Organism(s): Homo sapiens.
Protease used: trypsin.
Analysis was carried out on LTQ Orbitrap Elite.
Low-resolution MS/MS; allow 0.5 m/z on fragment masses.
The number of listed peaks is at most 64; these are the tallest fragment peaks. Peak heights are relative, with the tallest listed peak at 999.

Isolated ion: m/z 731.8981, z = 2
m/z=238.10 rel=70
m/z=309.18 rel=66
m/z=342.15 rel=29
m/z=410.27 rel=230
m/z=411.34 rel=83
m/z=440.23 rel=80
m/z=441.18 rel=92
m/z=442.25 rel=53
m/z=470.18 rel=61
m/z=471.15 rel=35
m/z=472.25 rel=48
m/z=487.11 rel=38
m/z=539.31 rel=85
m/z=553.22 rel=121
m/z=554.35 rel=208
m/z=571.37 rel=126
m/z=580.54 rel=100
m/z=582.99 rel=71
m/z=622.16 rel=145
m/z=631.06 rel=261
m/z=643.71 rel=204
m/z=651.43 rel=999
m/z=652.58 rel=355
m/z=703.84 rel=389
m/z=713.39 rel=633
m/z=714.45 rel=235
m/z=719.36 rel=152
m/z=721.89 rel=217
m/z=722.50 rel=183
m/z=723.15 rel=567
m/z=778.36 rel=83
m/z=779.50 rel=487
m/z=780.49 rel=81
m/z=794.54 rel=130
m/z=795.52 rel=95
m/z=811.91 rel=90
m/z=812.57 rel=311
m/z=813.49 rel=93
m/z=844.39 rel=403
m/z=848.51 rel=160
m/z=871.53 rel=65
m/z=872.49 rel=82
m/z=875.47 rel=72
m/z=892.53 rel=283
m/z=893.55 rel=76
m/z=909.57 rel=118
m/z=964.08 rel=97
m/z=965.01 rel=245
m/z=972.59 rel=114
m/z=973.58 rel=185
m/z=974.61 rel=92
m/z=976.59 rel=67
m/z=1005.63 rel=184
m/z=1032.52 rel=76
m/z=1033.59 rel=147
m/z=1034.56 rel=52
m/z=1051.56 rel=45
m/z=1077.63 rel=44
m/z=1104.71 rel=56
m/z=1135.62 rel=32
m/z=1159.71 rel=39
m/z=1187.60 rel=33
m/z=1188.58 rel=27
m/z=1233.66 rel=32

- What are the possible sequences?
  #1 QTEVLLQPNPSAR[+10.0083] (99%)

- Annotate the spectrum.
  651.43 (y6), 723.15 (prec-H2O(2+)), 779.50 (y7), 652.58 (y6 isotope), 812.57 (b7), 892.53 (y8), 554.35 (y5 or b5-NH3), 1005.63 (y9), 794.54 (b7-H2O), 571.37 (b5), 553.22 (b5-H2O or y10(2+)), 909.57 (b8), 813.49 (b7 isotope), 441.18 (b4-NH3), 780.49 (y7 isotope), 893.55 (y8 isotope), 875.47 (y8-NH3), 238.10 (y2-H2O), 1104.71 (y10), 1233.66 (y11), 342.15 (b3-NH3)